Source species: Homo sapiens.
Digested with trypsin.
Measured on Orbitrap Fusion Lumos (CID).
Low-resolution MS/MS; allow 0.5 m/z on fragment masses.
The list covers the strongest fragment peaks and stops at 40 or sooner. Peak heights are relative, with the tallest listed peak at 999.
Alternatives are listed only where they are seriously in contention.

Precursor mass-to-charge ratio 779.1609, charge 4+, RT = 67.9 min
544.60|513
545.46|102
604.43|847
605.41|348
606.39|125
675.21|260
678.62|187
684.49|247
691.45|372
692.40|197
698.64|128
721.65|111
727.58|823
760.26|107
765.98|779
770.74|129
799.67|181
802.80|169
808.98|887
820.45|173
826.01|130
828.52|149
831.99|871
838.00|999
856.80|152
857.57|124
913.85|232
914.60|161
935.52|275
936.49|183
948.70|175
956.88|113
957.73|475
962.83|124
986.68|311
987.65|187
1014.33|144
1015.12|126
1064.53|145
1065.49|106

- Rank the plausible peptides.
  * (+229.16)-PAFGQK(+229.16)PPLSTENSHEDESPMK(+229.16)	almost certain, 99%

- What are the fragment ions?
  b6(2+) (544.60); y3 (604.43); y3+i (605.41); y4 (691.45); y4+i (692.40); y5 (820.45); b12(2+) (856.80); b13(2+) or b21(3+) (913.85); y6 (935.52); y6+i (936.49); y16(2+) (1014.33); y7 (1064.53); y7+i (1065.49)

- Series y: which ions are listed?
  y3, y4, y5, y6, y7 and y16.